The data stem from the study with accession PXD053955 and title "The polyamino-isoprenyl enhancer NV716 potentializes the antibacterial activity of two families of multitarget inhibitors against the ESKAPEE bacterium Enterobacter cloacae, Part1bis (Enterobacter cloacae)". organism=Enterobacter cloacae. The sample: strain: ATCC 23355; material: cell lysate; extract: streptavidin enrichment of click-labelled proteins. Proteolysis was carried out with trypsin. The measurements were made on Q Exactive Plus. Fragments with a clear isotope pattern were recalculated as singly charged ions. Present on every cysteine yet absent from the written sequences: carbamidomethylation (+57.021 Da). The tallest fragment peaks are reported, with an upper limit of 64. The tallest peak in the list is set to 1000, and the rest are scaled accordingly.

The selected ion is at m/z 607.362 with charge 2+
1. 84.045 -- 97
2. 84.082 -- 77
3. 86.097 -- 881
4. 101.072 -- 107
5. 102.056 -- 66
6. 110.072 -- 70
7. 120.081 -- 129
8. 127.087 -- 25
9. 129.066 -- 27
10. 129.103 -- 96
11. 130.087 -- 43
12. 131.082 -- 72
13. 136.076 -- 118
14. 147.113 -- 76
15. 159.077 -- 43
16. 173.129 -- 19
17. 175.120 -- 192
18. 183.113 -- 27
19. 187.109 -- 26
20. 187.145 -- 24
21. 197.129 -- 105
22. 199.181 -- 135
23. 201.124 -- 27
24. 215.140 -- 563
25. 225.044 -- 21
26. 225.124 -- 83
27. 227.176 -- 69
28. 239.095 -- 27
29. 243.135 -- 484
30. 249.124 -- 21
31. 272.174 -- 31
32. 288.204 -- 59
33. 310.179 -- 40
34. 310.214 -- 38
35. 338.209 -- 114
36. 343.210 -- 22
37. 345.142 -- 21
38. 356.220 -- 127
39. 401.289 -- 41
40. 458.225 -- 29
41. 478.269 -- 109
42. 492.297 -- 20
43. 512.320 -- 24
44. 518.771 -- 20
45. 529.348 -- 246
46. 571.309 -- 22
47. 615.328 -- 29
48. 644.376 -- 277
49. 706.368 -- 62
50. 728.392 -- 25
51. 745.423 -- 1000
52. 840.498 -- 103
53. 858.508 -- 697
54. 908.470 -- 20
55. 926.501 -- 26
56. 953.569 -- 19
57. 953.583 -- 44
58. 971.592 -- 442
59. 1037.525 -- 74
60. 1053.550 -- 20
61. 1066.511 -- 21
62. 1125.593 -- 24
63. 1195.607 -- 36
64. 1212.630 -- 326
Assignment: ELLLTDQLLR
Estimated confidence: secure
PTMs: none; Elemental formula: C54H96N14O17; Explained intensity: 74%; Bond coverage: 8 of 9; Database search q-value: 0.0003; Precursor neutral mass: 1212.709 Da
Fragment matches: 84.05 imm E-H2O, 86.10 imm L/I, 101.07 imm Q, 102.06 a1, 175.12 y1, 199.18 LL-CO internal, 215.14 a2, 225.12 b2-H2O, 227.18 LL internal, 243.14 b2, 288.20 y2, 338.21 b3-H2O, 345.14 TDQ internal, 356.22 b3, 401.29 y3, 458.23 LTDQ internal, 512.32 y4-NH3, 529.35 y4, 644.38 y5, 728.39 y6-NH3, 745.42 y6, 840.50 y7-H2O, 858.51 y7, 953.58 y8-H2O, 971.59 y8